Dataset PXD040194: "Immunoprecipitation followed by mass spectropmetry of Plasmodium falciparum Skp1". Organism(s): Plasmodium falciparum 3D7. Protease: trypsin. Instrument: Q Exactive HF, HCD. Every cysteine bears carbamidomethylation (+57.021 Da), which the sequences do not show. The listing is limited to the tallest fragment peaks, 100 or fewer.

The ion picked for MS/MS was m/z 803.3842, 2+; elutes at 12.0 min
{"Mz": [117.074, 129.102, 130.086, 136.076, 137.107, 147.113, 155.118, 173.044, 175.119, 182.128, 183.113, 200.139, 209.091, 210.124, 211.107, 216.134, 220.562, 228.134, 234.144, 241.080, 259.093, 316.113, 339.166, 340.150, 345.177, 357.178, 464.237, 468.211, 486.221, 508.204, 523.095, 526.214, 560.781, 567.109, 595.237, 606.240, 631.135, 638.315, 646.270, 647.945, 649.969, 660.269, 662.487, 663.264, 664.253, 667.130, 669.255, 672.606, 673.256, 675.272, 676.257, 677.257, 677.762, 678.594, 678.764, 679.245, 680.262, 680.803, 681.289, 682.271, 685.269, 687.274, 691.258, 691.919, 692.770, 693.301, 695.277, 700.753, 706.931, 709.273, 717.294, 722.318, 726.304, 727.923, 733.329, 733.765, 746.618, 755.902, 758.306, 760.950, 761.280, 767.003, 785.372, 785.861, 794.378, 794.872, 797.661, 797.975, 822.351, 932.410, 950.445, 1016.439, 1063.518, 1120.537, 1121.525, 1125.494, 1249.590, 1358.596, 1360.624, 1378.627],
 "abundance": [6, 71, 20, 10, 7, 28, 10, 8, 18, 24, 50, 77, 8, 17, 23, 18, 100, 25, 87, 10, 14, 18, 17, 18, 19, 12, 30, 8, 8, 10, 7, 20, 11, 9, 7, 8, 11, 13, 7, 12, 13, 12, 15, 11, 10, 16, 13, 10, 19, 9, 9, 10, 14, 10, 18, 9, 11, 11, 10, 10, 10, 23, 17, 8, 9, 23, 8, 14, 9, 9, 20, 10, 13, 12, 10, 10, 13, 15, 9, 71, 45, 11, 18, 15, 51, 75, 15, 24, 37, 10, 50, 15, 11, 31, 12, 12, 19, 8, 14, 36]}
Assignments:
m/z 129.102: y1-H2O
m/z 130.086: y1-NH3
m/z 147.113: y1
m/z 200.139: a2
m/z 210.124: b2-H2O
m/z 211.107: b2-NH3
m/z 216.134: y2-H2O
m/z 228.134: b2
m/z 234.144: y2
m/z 241.080: internal-EE-H2O
m/z 259.093: internal-EE
m/z 316.113: internal-EEG
m/z 339.166: b3-H2O
m/z 340.150: b3-NH3
m/z 345.177: y3-H2O
m/z 357.178: b3
m/z 464.237: y4
m/z 468.211: b4-H2O
m/z 486.221: b4
m/z 526.214: b5-NH3
m/z 560.781: y10++
m/z 638.315: b6-H2O
m/z 680.803: y12-H2O++
m/z 693.301: y6
m/z 794.378: parent-H2O++
m/z 794.872: parent-NH3++
m/z 822.351: y7
m/z 950.445: y8
m/z 1063.518: y9
m/z 1120.537: y10
m/z 1125.494: b10-NH3
m/z 1249.590: y11
m/z 1360.624: y12-H2O
m/z 1378.627: y12
Interpretation: QVEEGIKENDTESK - confident, 99%
Mods: none
Chemical formula: C65H108N18O29
Precursor mass error: +0.6 ppm
Bonds covered: 10 of 13
Protein: Mature parasite-infected erythrocyte surface antigen (PF3D7_0500800, Q8I492)
Precursor neutral mass: 1604.754 Da